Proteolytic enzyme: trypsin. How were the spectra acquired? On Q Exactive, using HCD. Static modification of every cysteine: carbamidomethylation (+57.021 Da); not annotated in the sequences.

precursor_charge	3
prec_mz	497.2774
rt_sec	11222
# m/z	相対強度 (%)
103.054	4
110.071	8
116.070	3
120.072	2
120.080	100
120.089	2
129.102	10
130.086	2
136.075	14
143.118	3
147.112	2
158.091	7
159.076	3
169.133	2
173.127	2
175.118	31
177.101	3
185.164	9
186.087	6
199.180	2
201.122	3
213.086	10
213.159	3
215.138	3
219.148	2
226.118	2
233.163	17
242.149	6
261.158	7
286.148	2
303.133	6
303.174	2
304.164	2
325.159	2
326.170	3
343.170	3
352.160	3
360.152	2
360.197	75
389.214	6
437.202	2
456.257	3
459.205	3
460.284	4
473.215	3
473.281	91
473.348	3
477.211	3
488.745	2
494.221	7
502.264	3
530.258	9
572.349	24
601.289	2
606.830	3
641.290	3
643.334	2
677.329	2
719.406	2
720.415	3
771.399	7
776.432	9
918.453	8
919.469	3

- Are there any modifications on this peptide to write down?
  No reportable modification.

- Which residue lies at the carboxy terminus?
  Arginine, i.e. R.

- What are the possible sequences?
  FIQPDLGFVLGQR, 99%

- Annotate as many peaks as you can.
  120.080 Imm-F; 158.091 y1-NH3; 175.118 y1; 185.164 int. VL-CO; 186.087 int. GQ; 213.086 int. PD; 213.159 int. VL; 226.118 int. QP; 233.163 a2; 242.149 int. IQ; 261.158 b2; 286.148 y2-NH3; 303.174 y2; 304.164 int. GFV; 326.170 int. PDL; 343.170 y3-NH3; 360.197 y3; 389.214 b3; 456.257 y4-NH3; 473.281 y4; 530.258 int. PDLGF; 572.349 y5; 601.289 b5; 719.406 y6; 771.399 b7; 776.432 y7

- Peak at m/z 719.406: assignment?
  m/z 719.406 represents y6, namely the last 6 residues (FVLGQR), charge 1+.

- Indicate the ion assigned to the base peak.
  m/z 120.080 is due to Imm-F, that is, the immonium ion of phenylalanine.

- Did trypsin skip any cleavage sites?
  Count: 0.